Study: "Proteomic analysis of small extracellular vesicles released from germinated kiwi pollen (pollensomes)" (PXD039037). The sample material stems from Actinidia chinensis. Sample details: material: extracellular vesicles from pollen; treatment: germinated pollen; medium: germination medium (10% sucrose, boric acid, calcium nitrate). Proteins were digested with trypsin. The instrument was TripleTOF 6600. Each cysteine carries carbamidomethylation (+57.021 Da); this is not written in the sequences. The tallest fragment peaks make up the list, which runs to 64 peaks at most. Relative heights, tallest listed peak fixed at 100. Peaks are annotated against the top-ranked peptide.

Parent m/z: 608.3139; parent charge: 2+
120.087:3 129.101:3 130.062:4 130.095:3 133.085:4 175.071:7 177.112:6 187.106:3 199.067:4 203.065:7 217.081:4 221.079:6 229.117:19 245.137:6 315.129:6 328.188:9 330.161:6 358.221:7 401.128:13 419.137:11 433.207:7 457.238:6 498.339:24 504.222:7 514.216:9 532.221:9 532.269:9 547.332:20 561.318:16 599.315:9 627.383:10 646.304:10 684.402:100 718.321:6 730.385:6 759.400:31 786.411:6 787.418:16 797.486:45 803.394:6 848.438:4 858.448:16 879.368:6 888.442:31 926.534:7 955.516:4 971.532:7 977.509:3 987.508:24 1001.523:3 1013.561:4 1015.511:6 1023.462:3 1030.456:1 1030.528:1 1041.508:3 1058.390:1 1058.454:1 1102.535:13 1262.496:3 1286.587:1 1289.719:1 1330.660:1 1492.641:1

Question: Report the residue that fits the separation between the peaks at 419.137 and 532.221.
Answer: They sit 113.084 apart, and that matches leucine or isoleucine (L/I) (residue mass 113.084).

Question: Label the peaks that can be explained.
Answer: 498.339 -> y4, 627.383 -> y5 +E, 684.402 -> y6 +G, 797.486 -> y7 +L, 926.534 -> y8 +E, 1013.561 -> y9 +S, 203.065 -> b2 +SD, 419.137 -> b4 +SE, 532.221 -> b5 +L, 1041.508 -> b10, 401.128 -> b4-18, 514.216 -> b5-18, 175.071 -> a2, 599.315 -> prec-18^2, 217.081 -> int. SE

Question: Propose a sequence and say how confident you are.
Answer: SDSELGEPLIR (confidence 99%)

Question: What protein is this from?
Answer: 26S proteasome non-ATPase regulatory subunit 2 homolog (CEY00_Acc15043, A0A2R6QTP9), residues 551 to 561.

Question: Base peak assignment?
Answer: It is y6 at m/z 684.402: the last 6 residues (GEPLIR), charge 1+.

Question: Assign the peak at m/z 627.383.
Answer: m/z 627.383 corresponds to y5, i.e. the last 5 residues (EPLIR), charge 1+.

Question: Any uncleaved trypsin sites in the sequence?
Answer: No missed cleavages.